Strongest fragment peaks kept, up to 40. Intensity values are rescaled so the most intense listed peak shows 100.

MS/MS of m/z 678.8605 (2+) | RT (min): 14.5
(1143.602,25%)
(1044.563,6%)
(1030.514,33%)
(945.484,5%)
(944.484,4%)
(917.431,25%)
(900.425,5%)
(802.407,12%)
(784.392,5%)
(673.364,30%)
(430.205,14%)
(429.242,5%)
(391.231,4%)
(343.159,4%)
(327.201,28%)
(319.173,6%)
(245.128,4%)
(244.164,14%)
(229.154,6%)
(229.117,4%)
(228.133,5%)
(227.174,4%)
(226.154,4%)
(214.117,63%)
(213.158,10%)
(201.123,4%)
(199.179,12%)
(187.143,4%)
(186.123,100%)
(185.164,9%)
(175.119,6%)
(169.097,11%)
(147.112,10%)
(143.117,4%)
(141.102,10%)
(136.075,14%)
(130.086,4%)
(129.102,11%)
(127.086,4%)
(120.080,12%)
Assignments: 120.080 (imm F), 129.102 (y1-H2O), 130.086 (y1-NH3), 147.112 (y1), 185.164 (VI-CO internal), 186.123 (a2), 199.179 (IL-CO internal), 201.123 (LD-CO internal), 213.158 (VI internal), 214.117 (b2), 226.154 (y2-H2O), 227.174 (IL internal), 229.117 (LD internal), 244.164 (y2), 245.128 (PF internal), 327.201 (b3), 429.242 (y4), 430.205 (PFGQ internal), 673.364 (y6), 802.407 (y7), 917.431 (y8), 1030.514 (y9), 1143.602 (y10)
Candidate: NVILDQ(+0.98)PFGQPK
Match probability: 99%
Chemical formula: C62H97N15O19; Monoisotopic mass: 1355.7085 Da; Precursor error: -1.5 ppm; Explained intensity: 81%; Bond coverage: 8 of 11; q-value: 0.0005; Source protein: 60 kDa heat shock protein, mitochondrial (hspA, Q54J97); Residues: 54-65; Species: Dictyostelium discoideum; Neutral mass: 1355.706 Da

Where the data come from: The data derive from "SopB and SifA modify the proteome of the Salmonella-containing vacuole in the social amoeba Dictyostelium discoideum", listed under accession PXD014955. Organisms in this study: Dictyostelium discoideum and Salmonella enterica subsp. enterica serovar Typhimurium str. 14028S. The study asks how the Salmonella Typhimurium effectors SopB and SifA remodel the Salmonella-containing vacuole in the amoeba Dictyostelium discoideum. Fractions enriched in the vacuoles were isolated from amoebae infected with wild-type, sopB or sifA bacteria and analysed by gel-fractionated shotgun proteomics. Experimental condition: fraction: gel slice 5. The protease used was trypsin. Fragmentation: HCD; instrument: Q Exactive.